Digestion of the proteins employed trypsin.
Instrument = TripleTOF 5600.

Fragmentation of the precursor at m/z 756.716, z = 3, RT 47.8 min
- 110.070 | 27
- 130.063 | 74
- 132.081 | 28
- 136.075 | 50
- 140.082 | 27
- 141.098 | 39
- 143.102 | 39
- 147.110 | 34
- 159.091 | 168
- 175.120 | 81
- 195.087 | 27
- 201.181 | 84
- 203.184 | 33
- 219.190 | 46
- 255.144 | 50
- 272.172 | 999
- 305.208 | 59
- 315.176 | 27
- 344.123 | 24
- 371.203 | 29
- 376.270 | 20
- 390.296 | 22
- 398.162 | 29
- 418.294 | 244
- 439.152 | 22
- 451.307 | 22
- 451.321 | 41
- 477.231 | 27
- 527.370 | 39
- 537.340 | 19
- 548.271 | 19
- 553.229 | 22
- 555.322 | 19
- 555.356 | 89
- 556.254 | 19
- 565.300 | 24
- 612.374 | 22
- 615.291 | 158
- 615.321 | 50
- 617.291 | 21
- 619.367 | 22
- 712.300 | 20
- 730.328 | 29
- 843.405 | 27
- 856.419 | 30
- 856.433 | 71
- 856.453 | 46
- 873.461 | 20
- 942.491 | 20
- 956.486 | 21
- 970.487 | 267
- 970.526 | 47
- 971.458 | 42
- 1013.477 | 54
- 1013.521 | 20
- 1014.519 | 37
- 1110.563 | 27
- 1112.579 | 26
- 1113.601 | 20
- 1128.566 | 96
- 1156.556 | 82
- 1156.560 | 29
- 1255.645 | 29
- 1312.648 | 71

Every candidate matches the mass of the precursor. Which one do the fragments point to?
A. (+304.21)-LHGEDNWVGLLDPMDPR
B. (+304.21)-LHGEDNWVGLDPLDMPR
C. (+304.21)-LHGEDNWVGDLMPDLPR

Answer A: (+304.21)-LHGEDNWVGLLDPMDPR. b and y ions matched: 16 for A, 14 for B and 13 for C.

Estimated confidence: very high
Peak assignments:
  110.070 immonium H
  159.091 immonium W
  175.120 y1+
  195.087 internal HG
  255.144 y2-NH3+
  272.172 y2+
  390.296 a1+
  418.294 b1+
  477.231 b6-NH3++
  527.370 a2+
  537.340 b2-H2O+
  548.271 y10-NH3++
  555.356 b2+
  612.374 b3+
  615.291 y5+
  712.300 y6-H2O+
  730.328 y6+
  843.405 y7+
  856.453 b5+
  942.491 a6+
  956.486 y8+
  970.487 b6+
  1013.521 y9+
  1112.579 y10+
  1156.560 b7+
  1255.645 b8+
  1312.648 b9+